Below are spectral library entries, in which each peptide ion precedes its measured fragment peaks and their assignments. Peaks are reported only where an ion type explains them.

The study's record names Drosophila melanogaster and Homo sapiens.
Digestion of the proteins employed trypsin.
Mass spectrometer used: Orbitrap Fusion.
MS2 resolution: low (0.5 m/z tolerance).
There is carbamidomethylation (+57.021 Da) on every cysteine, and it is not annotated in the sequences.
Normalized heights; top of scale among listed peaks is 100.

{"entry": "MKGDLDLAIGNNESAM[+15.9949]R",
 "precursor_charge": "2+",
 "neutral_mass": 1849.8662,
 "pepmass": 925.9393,
 "productMz": [175.07, 299.00, 660.14, 710.26, 723.21, 773.29, 894.49, 957.46, 1007.34, 1008.51, 1014.47],
 "ab": [26, 13, 15, 14, 16, 19, 100, 10, 17, 11, 13],
 "assignment": ["y(1)", "b(3)-H2O", "b(6)", "y(13)++", "y(6)", "b(7)", "y(8)", "b(9)", "y(9)", "y(9) isotope", "b(10)"]}
Confidence: confident

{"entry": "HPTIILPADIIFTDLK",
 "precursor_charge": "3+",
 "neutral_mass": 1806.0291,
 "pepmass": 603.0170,
 "productMz": [120.07, 129.05, 147.12, 235.08, 260.13, 312.14, 375.21, 425.14, 431.14, 449.18, 450.12, 476.21, 534.27, 544.24, 545.19, 562.26, 563.27, 566.92, 623.23, 624.20, 647.32, 657.29, 675.33, 676.26, 736.27, 849.41, 850.41, 958.38, 959.38, 964.39, 965.38, 1035.43, 1071.45, 1072.47, 1132.50, 1133.47],
 "ab": [17, 15, 17, 59, 43, 9, 15, 14, 11, 27, 9, 31, 12, 28, 10, 70, 27, 35, 97, 36, 17, 40, 100, 46, 75, 19, 10, 51, 32, 38, 25, 18, 19, 12, 21, 17],
 "assignment": ["F immonium", "y(1)-H2O", "y(1)", "b(2)", "y(2)", "y(5)++", "y(3)", "y(7)++", "b(4)-H2O", "b(4)", "b(4) isotope", "y(4)", "a(5)", "b(5)-H2O", "b(5)-H2O isotope", "b(5)", "b(5) isotope", "y(10)++", "y(5)", "y(5) isotope", "a(6)", "b(6)-H2O or b(12)-H2O++", "b(6)", "b(6) isotope", "y(6) or y(13)++", "y(7)", "y(7) isotope", "b(9)", "b(9) isotope", "y(8)", "y(8) isotope", "y(9)", "b(10)", "b(10) isotope", "y(10)", "y(10) isotope"]}
Confidence: confident

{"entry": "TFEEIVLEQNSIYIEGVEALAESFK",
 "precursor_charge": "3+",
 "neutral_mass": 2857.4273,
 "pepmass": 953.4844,
 "productMz": [120.02, 129.07, 136.07, 249.08, 378.14, 381.05, 497.18, 507.12, 581.04, 620.26, 701.22, 719.29, 765.23, 819.39, 894.31, 895.17, 895.77, 993.48, 1050.37, 1051.33, 1179.44, 1180.38],
 "ab": [47, 27, 58, 48, 27, 44, 41, 35, 60, 37, 43, 56, 42, 24, 88, 28, 47, 37, 100, 57, 69, 25],
 "assignment": ["F immonium", "y(1)-H2O", "Y immonium", "b(2)", "b(3)", "y(3)", "y(9)++", "b(4)", "y(5)", "b(5)", "b(6)-H2O", "b(6)", "y(7)", "y(15)-H2O++", "y(8)", "y(8) isotope", "b(15)-H2O++", "y(9)", "y(10)", "y(10) isotope", "y(11)", "y(11) isotope"]}
Confidence: confident